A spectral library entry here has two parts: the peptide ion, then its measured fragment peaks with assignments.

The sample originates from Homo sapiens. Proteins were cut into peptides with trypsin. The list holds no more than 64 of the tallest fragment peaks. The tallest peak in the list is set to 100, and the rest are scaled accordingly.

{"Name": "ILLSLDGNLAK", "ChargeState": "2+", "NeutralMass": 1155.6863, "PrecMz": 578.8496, "ions": [[199.178, 9, "a2+"], [227.174, 12, "b2+"], [241.076, 3], [279.524, 2], [285.157, 5, "internal GNL"], [287.098, 3, "internal DGN"], [296.194, 5], [301.185, 2], [315.212, 2], [316.150, 4, "internal SLD"], [331.180, 2], [331.229, 4, "y3+"], [334.668, 2], [356.119, 3], [356.193, 3, "internal GNLA"], [372.187, 3], [373.169, 3, "internal SLDG"], [400.187, 8], [429.180, 2], [429.233, 4, "internal LSLD"], [438.243, 2], [440.212, 3], [454.197, 5], [459.222, 3], [464.701, 2], [469.208, 3], [470.191, 2], [471.217, 6], [485.268, 7, "y5-NH3+"], [487.275, 2], [500.277, 2], [502.296, 17, "y5+"], [513.264, 5], [513.286, 3], [521.269, 2], [551.362, 2], [552.273, 2], [555.271, 2], [566.271, 5], [572.302, 3], [582.294, 6], [583.266, 3], [600.300, 5, "y6-NH3+"], [602.329, 4], [608.304, 2], [617.321, 21], [617.329, 16, "y6+"], [620.602, 2], [626.314, 4], [668.375, 2], [685.386, 5], [713.381, 5, "y7-NH3+"], [730.409, 22, "y7+"], [739.401, 2], [768.401, 3], [782.397, 3], [784.417, 4], [817.442, 79, "y8+"], [819.480, 2], [912.512, 9, "y9-H2O+"], [930.516, 3], [930.527, 100, "y9+"], [1043.612, 24, "y10+"], [1045.466, 6]]}
Est. probability: 99%

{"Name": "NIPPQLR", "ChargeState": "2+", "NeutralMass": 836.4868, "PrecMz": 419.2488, "ions": [[183.111, 1], [200.135, 2, "a2+"], [255.145, 1], [257.157, 3, "y4++"], [271.174, 1, "y2-NH3+"], [276.152, 2], [314.516, 1], [323.170, 3, "internal PPQ"], [333.186, 2], [368.226, 1], [390.209, 1], [399.234, 2, "y3-NH3+"], [416.259, 3, "y3+"], [423.237, 1], [436.251, 3, "internal IPPQ"], [451.273, 2], [453.283, 2], [454.269, 3], [465.245, 1], [478.269, 3], [486.291, 11], [487.307, 1], [496.291, 2, "y4-NH3+"], [497.280, 1], [508.273, 3], [513.312, 43, "y4+"], [516.133, 1], [541.311, 2], [542.781, 1], [550.290, 1, "b5+"], [550.336, 2], [557.327, 3], [574.276, 1], [576.288, 2], [592.366, 2], [593.315, 1], [593.341, 8, "y5-NH3+"], [594.298, 1], [610.331, 1], [610.363, 7], [610.365, 100, "y5+"], [644.334, 1], [651.316, 3], [654.382, 9], [661.327, 1], [688.310, 2], [723.330, 3], [724.459, 1], [733.431, 3], [815.512, 3]]}
Est. probability: 95%

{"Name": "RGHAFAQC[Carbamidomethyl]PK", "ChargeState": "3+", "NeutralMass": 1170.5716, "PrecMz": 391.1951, "ions": [[200.103, 8, "internal AQ"], [213.121, 7], [215.131, 6], [215.367, 8], [243.131, 8], [244.163, 48, "y2+"], [247.122, 7], [263.139, 11], [266.120, 6], [275.850, 9], [285.151, 17, "b5++"], [290.074, 7], [293.833, 7], [297.269, 8], [298.129, 8], [304.162, 6], [306.163, 30], [308.170, 11], [312.817, 10], [313.183, 6], [316.182, 9], [323.189, 48, "a3+"], [323.208, 9], [333.178, 7, "b3-H2O+"], [333.826, 9], [335.162, 8], [335.195, 12], [337.838, 7], [343.214, 8], [351.188, 82, "b3+"], [378.229, 6], [382.715, 8], [384.699, 9, "b7++"], [386.191, 9], [386.340, 8], [387.268, 7], [394.230, 66, "a4+"], [404.192, 80, "y3+"], [408.218, 10], [410.205, 7], [413.192, 7, "internal GHAF"], [418.202, 7], [422.227, 100, "b4+"], [501.490, 7], [524.266, 7], [532.256, 32, "y4+"], [539.299, 7], [541.294, 36], [559.314, 7], [562.298, 7], [569.291, 30, "b5+"], [570.316, 7], [586.322, 12], [596.318, 14], [603.292, 79, "y5+"], [612.333, 25, "a6+"], [633.316, 7], [640.337, 12, "b6+"], [641.332, 9], [644.376, 9], [646.359, 14], [698.281, 7], [750.363, 11, "y6+"], [751.370, 24, "b7-NH3+"]]}
Est. probability: 99%